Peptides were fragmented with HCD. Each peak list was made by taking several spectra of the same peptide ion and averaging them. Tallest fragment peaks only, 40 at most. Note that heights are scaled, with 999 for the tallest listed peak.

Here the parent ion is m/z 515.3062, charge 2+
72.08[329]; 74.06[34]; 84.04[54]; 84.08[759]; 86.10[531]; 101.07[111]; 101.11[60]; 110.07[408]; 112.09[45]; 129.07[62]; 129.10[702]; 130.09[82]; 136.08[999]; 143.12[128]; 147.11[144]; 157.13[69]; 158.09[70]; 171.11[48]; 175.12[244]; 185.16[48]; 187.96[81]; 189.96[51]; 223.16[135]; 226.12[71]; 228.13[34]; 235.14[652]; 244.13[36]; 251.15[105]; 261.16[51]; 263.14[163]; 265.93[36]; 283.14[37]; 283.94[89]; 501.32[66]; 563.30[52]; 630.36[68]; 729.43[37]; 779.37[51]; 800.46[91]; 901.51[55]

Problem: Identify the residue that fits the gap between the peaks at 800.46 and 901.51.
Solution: Spacing 101.05 -> threonine (T), residue mass 101.05.

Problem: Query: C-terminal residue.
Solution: It is arginine (R).

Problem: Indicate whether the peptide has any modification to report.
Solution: Negative.

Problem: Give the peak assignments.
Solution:
- y1 +R, 175.12
- y5, 501.32
- y6 +E, 630.36
- y7 +V, 729.43
- y8 +A, 800.46
- y9 +T, 901.51
- y1-NH3, 158.09
- a1, 101.11
- Imm-V, 72.08
- Imm-T, 74.06
- Imm-E-H2O, 84.04
- Imm-K-NH3, 84.08
- Imm-L/I, 86.10
- Imm-R-NH3, 112.09

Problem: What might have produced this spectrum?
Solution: KTAVEAAIAR
Assignment confidence: 99%

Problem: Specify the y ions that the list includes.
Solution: y1, y5, y6, y7, y8 and y9.

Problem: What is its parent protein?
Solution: Ion-translocating oxidoreductase complex subunit C (rsxC, P77611), residues 556 to 565.